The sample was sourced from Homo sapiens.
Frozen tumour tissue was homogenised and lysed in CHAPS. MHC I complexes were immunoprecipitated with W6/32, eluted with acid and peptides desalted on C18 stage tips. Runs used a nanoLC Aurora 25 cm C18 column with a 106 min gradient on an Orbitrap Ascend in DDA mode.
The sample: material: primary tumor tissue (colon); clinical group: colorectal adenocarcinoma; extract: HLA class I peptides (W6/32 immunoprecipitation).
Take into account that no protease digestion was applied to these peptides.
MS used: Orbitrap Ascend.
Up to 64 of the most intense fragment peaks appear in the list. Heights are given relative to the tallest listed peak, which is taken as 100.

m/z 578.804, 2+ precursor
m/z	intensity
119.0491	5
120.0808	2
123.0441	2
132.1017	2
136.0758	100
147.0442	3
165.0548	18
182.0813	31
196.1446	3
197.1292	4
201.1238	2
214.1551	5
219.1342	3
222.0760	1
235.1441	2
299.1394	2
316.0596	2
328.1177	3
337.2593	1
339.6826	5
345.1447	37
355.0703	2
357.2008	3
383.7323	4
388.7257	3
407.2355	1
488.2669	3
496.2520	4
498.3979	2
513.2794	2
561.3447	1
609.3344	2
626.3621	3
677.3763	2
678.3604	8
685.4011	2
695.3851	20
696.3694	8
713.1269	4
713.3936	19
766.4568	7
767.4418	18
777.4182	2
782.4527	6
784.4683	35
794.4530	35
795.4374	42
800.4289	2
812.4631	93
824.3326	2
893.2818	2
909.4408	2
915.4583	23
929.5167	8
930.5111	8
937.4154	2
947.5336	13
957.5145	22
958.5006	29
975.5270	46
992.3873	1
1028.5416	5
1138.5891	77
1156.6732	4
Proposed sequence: QLDRISVYY, probability 0.99
Modified residues: none; Formula: C53H81N13O16; Theoretical neutral mass: 1155.5924 Da; Explained intensity: 72%; Bond coverage: 8 of 8; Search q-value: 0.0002; Protein: Tubulin beta chain (TUBB, P07437)
Peaks accounted for: 136.0758 -> immonium Y | 182.0813 -> y1 | 201.1238 -> int(IS) | 214.1551 -> a2 | 345.1447 -> y2 | 357.2008 -> b6^2 | 488.2669 -> b8^2 | 496.2520 -> b4-NH3 | 513.2794 -> b4 | 609.3344 -> b5-NH3 | 626.3621 -> b5 | 685.4011 -> a6 | 695.3851 -> b6-H2O | 696.3694 -> b6-NH3 | 713.3936 -> b6 | 784.4683 -> a7 | 794.4530 -> b7-H2O | 795.4374 -> b7-NH3 | 800.4289 -> y6 | 812.4631 -> b7 | 915.4583 -> y7 | 947.5336 -> a8 | 957.5145 -> b8-H2O | 958.5006 -> b8-NH3 | 975.5270 -> b8 | 1028.5416 -> y8